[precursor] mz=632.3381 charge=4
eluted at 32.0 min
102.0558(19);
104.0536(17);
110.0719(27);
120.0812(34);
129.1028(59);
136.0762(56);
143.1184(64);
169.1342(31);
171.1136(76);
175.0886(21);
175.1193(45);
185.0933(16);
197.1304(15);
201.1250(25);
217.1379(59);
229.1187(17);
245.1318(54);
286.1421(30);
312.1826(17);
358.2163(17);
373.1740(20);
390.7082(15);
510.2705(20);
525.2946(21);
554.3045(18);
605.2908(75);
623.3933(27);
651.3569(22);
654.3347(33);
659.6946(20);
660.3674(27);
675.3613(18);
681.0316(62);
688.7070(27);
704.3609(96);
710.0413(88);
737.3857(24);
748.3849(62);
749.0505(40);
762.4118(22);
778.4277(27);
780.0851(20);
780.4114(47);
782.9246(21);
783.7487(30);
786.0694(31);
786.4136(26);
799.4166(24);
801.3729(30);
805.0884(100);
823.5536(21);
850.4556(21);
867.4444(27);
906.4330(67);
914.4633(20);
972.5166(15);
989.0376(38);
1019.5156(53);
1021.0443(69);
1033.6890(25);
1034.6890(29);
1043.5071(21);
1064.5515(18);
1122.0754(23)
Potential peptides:
- IGLDSPEAVRKGFIEIM(ox)ENVHR (confidence 0.99)
Mass error: +6.8 ppm; From protein: Acetyltransferase (SAMN02745219_01243, A0A1M6ELP2); Order taken from the database: E7-I14, N19-V20
Explained peaks: [(805.0884, "y21³⁺"), (710.0413, "y18³⁺"), (171.1136, "b2"), (1021.0443, "y17²⁺"), (143.1184, "a2"), (748.3849, "y19³⁺"), (681.0316, "y17³⁺"), (175.1193, "y1"), (989.0376, "y17-CH4SO²⁺"), (120.0812, "imm(F)"), (654.3347, "y5"), (786.0694, "y20³⁺"), (801.3729, "y6"), (286.1421, "GLD internal"), (110.0719, "imm(H)"), (1122.0754, "y19²⁺"), (1043.5071, "y8"), (525.2946, "y4"), (850.4556, "y7-CH4SO"), (914.4633, "y7"), (373.1740, "GLDS internal"), (102.0558, "imm(E)"), (1064.5515, "y18²⁺"), (104.0536, "imm(M)"), (312.1826, "y2"), (972.5166, "y16²⁺")]

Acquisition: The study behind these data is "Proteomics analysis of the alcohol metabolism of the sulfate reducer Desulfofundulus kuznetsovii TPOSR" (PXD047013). The biological source of the sample is Desulfofundulus sp. TPOSR. Experimental condition: strain: TPOSR (DSM 110707); genome: GCF_011393055.1; material: cells; treatment: lactate (20 mM) as electron donor; time: mid-exponential phase. Protein cleavage by trypsin. MS/MS on Orbitrap Exploris 480, fragmentation by HCD.